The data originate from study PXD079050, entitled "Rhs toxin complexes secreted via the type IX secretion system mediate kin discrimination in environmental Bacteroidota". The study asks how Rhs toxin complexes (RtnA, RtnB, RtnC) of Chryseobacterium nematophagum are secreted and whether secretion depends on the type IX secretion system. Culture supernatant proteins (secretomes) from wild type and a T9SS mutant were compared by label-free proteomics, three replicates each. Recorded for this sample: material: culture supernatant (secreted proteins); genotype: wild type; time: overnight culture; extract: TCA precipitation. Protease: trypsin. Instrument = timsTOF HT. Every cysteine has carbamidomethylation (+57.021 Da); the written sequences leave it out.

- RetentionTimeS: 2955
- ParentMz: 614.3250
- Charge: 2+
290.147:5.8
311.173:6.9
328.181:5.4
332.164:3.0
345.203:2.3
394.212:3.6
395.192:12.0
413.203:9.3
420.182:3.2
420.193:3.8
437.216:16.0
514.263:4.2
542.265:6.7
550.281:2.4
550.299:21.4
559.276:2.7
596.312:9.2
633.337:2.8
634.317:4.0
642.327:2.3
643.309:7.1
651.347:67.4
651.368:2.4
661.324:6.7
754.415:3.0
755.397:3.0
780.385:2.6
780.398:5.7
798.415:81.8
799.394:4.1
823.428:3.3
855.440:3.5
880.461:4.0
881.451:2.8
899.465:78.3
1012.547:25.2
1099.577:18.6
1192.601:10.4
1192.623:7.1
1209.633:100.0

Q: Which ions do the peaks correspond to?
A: 290.147 [y(2)], 437.216 [y(3)], 550.299 [y(4)], 651.347 [y(5)], 798.415 [y(6)], 899.465 [y(7)], 1012.547 [y(8)], 1099.577 [y(9)], 420.193 [y(3)-NH3], 633.337 [y(5)-H2O], 634.317 [y(5)-NH3], 780.398 [y(6)-H2O], 881.451 [y(7)-H2O], 311.173 [b(3)-H2O], 413.203 [b(4)-NH3], 661.324 [b(6)-NH3]

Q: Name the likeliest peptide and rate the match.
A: QSLTFTIFDR
How sure: confident, 99%

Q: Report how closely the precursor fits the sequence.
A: The theoretical m/z is 614.3220, which gives an error of +4.8 ppm.